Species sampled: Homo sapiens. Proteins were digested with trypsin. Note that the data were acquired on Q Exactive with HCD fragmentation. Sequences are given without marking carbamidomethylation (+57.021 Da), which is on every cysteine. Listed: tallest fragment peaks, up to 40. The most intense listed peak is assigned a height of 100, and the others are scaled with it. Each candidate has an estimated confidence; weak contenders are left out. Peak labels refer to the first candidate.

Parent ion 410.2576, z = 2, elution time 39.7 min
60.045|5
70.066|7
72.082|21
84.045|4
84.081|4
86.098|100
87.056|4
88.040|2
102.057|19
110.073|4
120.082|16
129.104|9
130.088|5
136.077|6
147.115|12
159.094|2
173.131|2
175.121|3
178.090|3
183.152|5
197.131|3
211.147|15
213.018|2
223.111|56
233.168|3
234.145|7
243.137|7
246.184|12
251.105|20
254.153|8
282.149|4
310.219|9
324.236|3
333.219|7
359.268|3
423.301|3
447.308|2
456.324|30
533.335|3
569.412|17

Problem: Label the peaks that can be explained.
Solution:
m/z 147.115: y1 +K
m/z 246.184: y2 +V
m/z 359.268: y3 +L
m/z 456.324: y4 +P
m/z 569.412: y5 +I
m/z 251.105: b2 +SY
m/z 129.104: y1-H2O
m/z 130.088: y1-NH3
m/z 60.045: a1
m/z 223.111: a2
m/z 183.152: internal IP-CO
m/z 211.147: internal IP
m/z 310.219: internal PLV
m/z 423.301: internal IPLV
m/z 70.066: immonium P
m/z 72.082: immonium V
m/z 84.081: immonium K-NH3
m/z 86.098: immonium L/I
m/z 136.077: immonium Y

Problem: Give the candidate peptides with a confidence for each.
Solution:
- SYIPLVK: 99%

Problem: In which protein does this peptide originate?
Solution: Oxygen-dependent coproporphyrinogen-III oxidase, mitochondrial (CPOX, P36551), residues 364 to 370.